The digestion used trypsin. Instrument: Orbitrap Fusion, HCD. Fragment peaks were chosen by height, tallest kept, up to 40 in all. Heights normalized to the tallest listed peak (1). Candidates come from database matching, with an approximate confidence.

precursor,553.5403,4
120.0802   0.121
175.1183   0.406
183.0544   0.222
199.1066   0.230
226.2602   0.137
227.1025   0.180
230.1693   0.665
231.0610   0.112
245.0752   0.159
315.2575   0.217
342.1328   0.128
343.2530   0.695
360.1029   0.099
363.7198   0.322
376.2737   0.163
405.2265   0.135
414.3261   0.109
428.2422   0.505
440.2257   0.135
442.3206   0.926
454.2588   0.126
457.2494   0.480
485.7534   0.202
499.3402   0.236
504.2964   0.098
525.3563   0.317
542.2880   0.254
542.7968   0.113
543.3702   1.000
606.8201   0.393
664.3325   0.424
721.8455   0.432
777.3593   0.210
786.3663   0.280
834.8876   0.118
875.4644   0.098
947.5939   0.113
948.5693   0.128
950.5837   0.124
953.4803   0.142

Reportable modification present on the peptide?
Yes, it bears a TMT 6/10/11-plex tag on the N-terminus.

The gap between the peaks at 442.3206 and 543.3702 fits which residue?
The spacing of 101.0496 matches threonine (T), whose residue mass is 101.0477.

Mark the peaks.
  175.1183 y1
  199.1066 int TP
  227.1025 int PE
  230.1693 cleaved tag
  231.0610 int DD
  245.0752 int ED
  315.2575 a1
  343.2530 b1
  360.1029 int EDD
  363.7198 y6++
  414.3261 a2
  428.2422 y7++
  440.2257 y4-NH3
  442.3206 b2
  457.2494 y4
  485.7534 y8++
  525.3563 b3-H2O
  543.3702 b3
  606.8201 y10++
  664.3325 y11++
  721.8455 y12++
  777.3593 y13-H2O++
  786.3663 y13++
  834.8876 y14++
  953.4803 y8-NH3

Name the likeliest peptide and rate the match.
  (tmt)-LVTPEDDELDELRPGQR (firm, 99%)

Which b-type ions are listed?
b1, b2 and b3.